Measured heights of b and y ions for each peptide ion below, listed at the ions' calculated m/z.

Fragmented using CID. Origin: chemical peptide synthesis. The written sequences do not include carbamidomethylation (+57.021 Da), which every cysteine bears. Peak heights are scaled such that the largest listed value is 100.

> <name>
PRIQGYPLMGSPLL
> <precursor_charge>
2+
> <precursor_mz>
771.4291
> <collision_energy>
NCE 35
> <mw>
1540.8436
│ m/z │ INTENSITY │ Ion │
│ 245.19 │ 3 │ y2 │
│ 254.16 │ 2 │ b2 │
│ 342.24 │ 35 │ y3 │
│ 367.25 │ 3 │ b3 │
│ 429.27 │ 5 │ y4 │
│ 463.27 │ 1 │ b8^2+ │
│ 486.29 │ 10 │ y5 │
│ 495.30 │ 11 │ b4 │
│ 528.79 │ 2 │ b9^2+ │
│ 552.33 │ 5 │ b5 │
│ 557.30 │ 3 │ b10^2+ │
│ 600.81 │ 9 │ b11^2+ │
│ 617.33 │ 12 │ y6 │
│ 649.34 │ 30 │ b12^2+ │
│ 705.88 │ 75 │ b13^2+ │
│ 715.39 │ 100 │ b6 │
│ 722.90 │ 3 │ y13^2+ │
│ 730.42 │ 5 │ y7 │
│ 812.44 │ 3 │ b7 │
│ 827.47 │ 69 │ y8 │
│ 925.53 │ 28 │ b8 │
│ 990.53 │ 4 │ y9 │
│ 1047.55 │ 6 │ y10 │
│ 1056.57 │ 52 │ b9 │
│ 1113.59 │ 15 │ b10 │
│ 1175.61 │ 1 │ y11 │
│ 1200.62 │ 76 │ b11 │
│ 1288.70 │ 2 │ y12 │
│ 1297.67 │ 5 │ b12 │
//

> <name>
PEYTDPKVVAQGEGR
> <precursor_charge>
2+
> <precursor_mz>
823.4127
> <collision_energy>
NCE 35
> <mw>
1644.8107
│ m/z │ INTENSITY │ Ion │
│ 390.17 │ 5 │ b3 │
│ 418.20 │ 2 │ y4 │
│ 491.21 │ 3 │ b4 │
│ 520.80 │ 11 │ y10^2+ │
│ 546.26 │ 2 │ y5 │
│ 606.24 │ 50 │ b5 │
│ 617.30 │ 8 │ y6 │
│ 710.36 │ 19 │ y13^2+ │
│ 716.37 │ 10 │ y7 │
│ 774.89 │ 3 │ y14^2+ │
│ 815.44 │ 8 │ y8 │
│ 930.46 │ 3 │ b8 │
│ 1029.53 │ 4 │ b9 │
│ 1040.58 │ 100 │ y10 │
│ 1100.56 │ 1 │ b10 │
│ 1155.61 │ 5 │ y11 │
│ 1228.62 │ 1 │ b11 │
│ 1256.66 │ 4 │ y12 │
│ 1414.68 │ 2 │ b13 │
│ 1419.72 │ 1 │ y13 │
//

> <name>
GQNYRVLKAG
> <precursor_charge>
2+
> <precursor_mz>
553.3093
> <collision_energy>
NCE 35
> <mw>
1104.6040
│ m/z │ INTENSITY │ Ion │
│ 186.09 │ 4 │ b2 │
│ 275.17 │ 7 │ y3 │
│ 300.13 │ 1 │ b3 │
│ 388.26 │ 2 │ y4 │
│ 416.23 │ 2 │ b7^2+ │
│ 460.77 │ 8 │ y8^2+ │
│ 463.19 │ 3 │ b4 │
│ 480.27 │ 9 │ b8^2+ │
│ 487.32 │ 3 │ y5 │
│ 515.79 │ 100 │ b9^2+ │
│ 524.80 │ 2 │ y9^2+ │
│ 619.29 │ 5 │ b5 │
│ 643.42 │ 4 │ y6 │
│ 718.36 │ 10 │ b6 │
│ 806.49 │ 3 │ y7 │
│ 831.45 │ 62 │ b7 │
│ 920.53 │ 9 │ y8 │
│ 959.54 │ 7 │ b8 │
//

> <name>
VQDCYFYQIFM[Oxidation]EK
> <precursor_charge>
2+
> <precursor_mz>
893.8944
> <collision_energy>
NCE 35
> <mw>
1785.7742
│ m/z │ INTENSITY │ Ion │
│ 276.16 │ 8 │ y2 │
│ 343.16 │ 10 │ b3 │
│ 423.19 │ 38 │ y3 │
│ 503.19 │ 10 │ b4 │
│ 561.27 │ 3 │ y8^2+ │
│ 570.26 │ 95 │ y4 │
│ 642.80 │ 7 │ y9^2+ │
│ 666.26 │ 19 │ b5 │
│ 683.34 │ 62 │ y5 │
│ 722.82 │ 12 │ y10^2+ │
│ 780.33 │ 23 │ y11^2+ │
│ 811.40 │ 72 │ y6 │
│ 813.32 │ 35 │ b6 │
│ 844.36 │ 33 │ y12^2+ │
│ 974.47 │ 100 │ y7 │
│ 976.39 │ 23 │ b7 │
│ 1104.45 │ 29 │ b8 │
│ 1121.53 │ 75 │ y8 │
│ 1217.53 │ 40 │ b9 │
│ 1284.60 │ 34 │ y9 │
│ 1364.60 │ 17 │ b10 │
│ 1444.63 │ 26 │ y10 │
│ 1511.63 │ 12 │ b11 │
│ 1559.65 │ 74 │ y11 │
│ 1640.68 │ 10 │ b12 │
//

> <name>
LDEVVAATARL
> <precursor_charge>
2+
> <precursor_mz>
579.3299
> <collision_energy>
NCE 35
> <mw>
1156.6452
│ m/z │ INTENSITY │ Ion │
│ 229.12 │ 3 │ b2 │
│ 288.20 │ 7 │ y2 │
│ 358.16 │ 4 │ b3 │
│ 359.24 │ 10 │ y3 │
│ 457.23 │ 15 │ b4 │
│ 460.29 │ 15 │ y4 │
│ 465.27 │ 1 │ y9^2+ │
│ 513.78 │ 100 │ b10^2+ │
│ 531.32 │ 15 │ y5 │
│ 556.30 │ 17 │ b5 │
│ 602.36 │ 27 │ y6 │
│ 627.33 │ 13 │ b6 │
│ 698.37 │ 12 │ b7 │
│ 701.43 │ 21 │ y7 │
│ 799.42 │ 7 │ b8 │
│ 800.50 │ 6 │ y8 │
│ 870.46 │ 4 │ b9 │
│ 929.54 │ 3 │ y9 │
│ 1026.56 │ 3 │ b10 │
//

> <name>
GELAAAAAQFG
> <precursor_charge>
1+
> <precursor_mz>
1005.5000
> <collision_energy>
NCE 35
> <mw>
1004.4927
│ m/z │ INTENSITY │ Ion │
│ 371.19 │ 1 │ b4 │
│ 442.23 │ 2 │ b5 │
│ 493.24 │ 1 │ y5 │
│ 513.27 │ 6 │ b6 │
│ 564.28 │ 3 │ y6 │
│ 584.30 │ 19 │ b7 │
│ 635.31 │ 4 │ y7 │
│ 655.34 │ 27 │ b8 │
│ 706.35 │ 2 │ y8 │
│ 783.40 │ 60 │ b9 │
│ 819.44 │ 4 │ y9 │
│ 930.47 │ 100 │ b10 │
│ 948.48 │ 3 │ y10 │
//